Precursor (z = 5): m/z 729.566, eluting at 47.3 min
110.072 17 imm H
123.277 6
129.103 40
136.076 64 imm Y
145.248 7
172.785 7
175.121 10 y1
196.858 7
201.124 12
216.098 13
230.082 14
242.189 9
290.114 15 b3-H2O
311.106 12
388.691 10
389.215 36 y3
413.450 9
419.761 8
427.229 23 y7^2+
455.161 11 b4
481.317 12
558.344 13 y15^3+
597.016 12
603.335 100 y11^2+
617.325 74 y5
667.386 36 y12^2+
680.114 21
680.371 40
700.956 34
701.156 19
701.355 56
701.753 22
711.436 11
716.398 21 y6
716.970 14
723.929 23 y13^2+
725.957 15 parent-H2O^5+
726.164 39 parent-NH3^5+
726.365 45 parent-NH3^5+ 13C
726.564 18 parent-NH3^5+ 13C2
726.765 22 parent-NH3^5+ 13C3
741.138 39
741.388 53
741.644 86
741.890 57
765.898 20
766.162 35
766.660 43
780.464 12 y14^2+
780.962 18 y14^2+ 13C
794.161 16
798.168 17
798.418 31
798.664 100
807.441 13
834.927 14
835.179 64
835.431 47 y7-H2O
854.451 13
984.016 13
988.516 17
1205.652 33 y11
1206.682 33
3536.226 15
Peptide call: GSYM[Oxidation]EVEDNRSQVETDDLILKPGVVHVIDVDR (confidence 0.90)
Modified residues: oxidation on M4
Molecular formula: C155H251N43O56S
Theoretical neutral mass: 3642.7836 Da
From protein: Aquaporin-4 (AQP4, P55087)
Residues: 275-306
Order not shown by the fragments: G1-M4, E5-D17, P22-V25, I28-D29, V30-D31

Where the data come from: organism=Homo sapiens. Proteolysis: trypsin. Fragment ions were generated by HCD.